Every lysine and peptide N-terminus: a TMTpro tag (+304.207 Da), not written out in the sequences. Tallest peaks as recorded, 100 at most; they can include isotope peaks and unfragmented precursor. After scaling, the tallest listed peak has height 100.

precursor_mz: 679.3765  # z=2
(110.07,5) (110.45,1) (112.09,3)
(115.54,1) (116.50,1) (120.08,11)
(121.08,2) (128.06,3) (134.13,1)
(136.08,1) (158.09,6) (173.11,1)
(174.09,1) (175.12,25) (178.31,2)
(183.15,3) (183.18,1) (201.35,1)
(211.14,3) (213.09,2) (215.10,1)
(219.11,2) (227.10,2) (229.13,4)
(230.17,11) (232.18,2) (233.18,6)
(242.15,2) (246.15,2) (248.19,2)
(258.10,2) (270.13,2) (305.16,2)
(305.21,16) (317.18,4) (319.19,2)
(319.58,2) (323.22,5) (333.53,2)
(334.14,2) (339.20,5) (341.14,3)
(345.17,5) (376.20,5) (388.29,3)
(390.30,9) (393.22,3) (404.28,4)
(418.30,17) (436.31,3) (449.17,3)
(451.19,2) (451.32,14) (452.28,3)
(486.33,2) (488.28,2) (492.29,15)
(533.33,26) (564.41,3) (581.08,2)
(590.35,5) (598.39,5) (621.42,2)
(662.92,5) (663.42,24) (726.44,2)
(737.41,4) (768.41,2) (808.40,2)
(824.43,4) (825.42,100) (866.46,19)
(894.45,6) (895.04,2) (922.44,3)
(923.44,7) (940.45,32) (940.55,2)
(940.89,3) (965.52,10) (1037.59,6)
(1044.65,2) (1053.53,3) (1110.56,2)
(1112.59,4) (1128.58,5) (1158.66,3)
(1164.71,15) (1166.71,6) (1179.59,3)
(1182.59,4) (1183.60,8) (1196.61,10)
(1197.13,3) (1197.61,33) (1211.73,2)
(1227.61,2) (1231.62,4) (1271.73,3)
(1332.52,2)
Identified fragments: 825.42 y7+; 940.45 y8+; 533.33 b2+; 175.12 y1+; 866.46 b5+; 418.30 b1+; 305.21 cleaved tag; 492.29 y4+; 120.08 imm. F; 965.52 b6+; 390.30 a1+; 158.09 y1-NH3+; 590.35 b3+; 376.20 y3-NH3+; 229.13 y2-NH3+; 737.41 b4+; 1112.59 b7+; 393.22 y3+; 112.09 imm. R-NH3; 922.44 y8-H2O+; 449.17 internal N(+0.98)GFE; 334.14 internal GFE; 768.41 y6+; 219.11 internal FA; 808.40 y7-NH3+; 246.15 y2+; 121.08 imm. F isotope
Interpretation: LN(+0.98)GFEVFAR
Confidence: very strong, 99%
Other possibilities: none close
Monoisotopic mass: 1356.7362 Da; Precursor error: +1.6 ppm; Intensity explained: 52%; Bonds covered: 8 of 8; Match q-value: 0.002; Precursor neutral mass: 1356.738 Da; Stretches of unproven order: none

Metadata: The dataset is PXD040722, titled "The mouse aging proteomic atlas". Organism: Mus musculus. The sample: strain: C57BL/6J; genotype: wild type; mixed in run: ages 6, 15, 24 and 30 months. Protein cleavage by trypsin. MS instrument: Orbitrap Fusion Lumos.